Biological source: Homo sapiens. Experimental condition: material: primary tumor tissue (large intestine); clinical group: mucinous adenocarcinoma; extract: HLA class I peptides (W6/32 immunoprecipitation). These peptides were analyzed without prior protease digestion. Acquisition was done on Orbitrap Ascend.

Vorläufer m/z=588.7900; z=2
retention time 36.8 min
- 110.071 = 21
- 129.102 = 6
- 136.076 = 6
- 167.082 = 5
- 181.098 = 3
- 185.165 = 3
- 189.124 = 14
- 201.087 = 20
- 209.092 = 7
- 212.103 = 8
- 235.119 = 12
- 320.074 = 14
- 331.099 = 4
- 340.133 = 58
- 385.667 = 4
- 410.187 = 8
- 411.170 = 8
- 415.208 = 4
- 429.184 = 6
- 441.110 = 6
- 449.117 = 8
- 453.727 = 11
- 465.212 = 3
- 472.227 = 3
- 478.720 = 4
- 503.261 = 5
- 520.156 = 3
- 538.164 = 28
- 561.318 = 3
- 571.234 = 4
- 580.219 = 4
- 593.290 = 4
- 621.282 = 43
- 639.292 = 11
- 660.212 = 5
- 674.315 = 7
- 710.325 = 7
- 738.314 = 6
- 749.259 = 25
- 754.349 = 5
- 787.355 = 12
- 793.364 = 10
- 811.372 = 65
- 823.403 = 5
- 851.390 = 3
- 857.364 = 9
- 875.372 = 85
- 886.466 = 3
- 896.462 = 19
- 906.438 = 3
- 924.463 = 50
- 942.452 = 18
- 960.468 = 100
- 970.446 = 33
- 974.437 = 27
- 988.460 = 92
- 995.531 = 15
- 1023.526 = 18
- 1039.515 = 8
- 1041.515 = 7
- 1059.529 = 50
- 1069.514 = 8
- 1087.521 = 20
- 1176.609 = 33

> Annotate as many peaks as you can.
960.468: a_8, 988.460: b_8, 875.372: b_7, 811.372: b_7-CH4SO, 924.463: b_8-CH4SO, 1059.529: a_9, 970.446: b_8-H2O, 110.071: immonium H, 1087.521: b_9, 942.452: y_8, 1023.526: b_9-CH4SO, 189.124: y_2, 235.119: b_2, 857.364: b_7-H2O, 1039.515: y_9, 1069.514: b_9-H2O, 710.325: b_6-H2O, 429.184: b_7-H2O(2+), 738.314: internal-PKYSDM(ox), 136.076: immonium Y

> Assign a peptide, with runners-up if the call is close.
* HPKYSDM(ox)IVA [0.99]

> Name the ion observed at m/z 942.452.
The ion y_8 gives the peak at m/z 942.452; it corresponds to the last 8 residues (KYSDMIVA), charge 1+.

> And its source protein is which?
Histone H1.0 (H1-0, P07305), residues 25 to 34.